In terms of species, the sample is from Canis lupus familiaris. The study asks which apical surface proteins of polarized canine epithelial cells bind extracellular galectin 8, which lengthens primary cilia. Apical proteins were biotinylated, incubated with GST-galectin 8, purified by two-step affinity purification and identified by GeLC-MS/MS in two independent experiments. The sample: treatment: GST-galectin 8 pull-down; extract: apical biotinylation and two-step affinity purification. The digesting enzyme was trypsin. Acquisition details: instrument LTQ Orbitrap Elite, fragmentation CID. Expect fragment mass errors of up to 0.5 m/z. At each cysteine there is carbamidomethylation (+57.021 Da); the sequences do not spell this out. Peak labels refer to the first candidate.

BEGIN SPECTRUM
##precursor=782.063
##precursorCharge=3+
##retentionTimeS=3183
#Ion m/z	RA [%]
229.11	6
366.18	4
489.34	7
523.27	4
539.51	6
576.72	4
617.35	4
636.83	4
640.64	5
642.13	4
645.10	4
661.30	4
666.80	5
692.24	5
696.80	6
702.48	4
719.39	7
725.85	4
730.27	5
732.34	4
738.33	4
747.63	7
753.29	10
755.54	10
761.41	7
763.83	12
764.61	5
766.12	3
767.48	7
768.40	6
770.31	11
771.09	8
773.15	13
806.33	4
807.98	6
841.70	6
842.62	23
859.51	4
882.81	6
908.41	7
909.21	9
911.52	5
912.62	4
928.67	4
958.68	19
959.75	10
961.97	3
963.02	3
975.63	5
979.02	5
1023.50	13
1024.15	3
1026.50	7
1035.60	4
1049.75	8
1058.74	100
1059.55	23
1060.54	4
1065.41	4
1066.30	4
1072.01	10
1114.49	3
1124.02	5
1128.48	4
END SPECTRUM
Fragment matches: 489.34 [y5] | 617.35 [y6 +Q] | 859.51 [y8 +EL] | 842.62 [y14 2+] | 958.68 [y16 2+ +TM] | 1023.50 [y17 2+ +E] | 1058.74 [y18 2+ +A] | 229.11 [b2 +VE] | 661.30 [b6] | 1065.41 [b9 +YQI] | 807.98 [b13 2+] | 928.67 [b15 2+ +LQ] | 979.02 [b16 2+ +T] | 1035.60 [b17 2+ +L] | 1049.75 [y18-H2O 2+] | 806.33 [b7-H2O]
Interpretation: VEAETMYQIKYEELQTLAGK (prob. 0.99)
Molecular formula: C104H166N24O35S; Matched intensity: 42%; From protein: Keratin, type II cytoskeletal 8 (KRT8, A0A8C0TLW9); Neutral mass: 2343.167 Da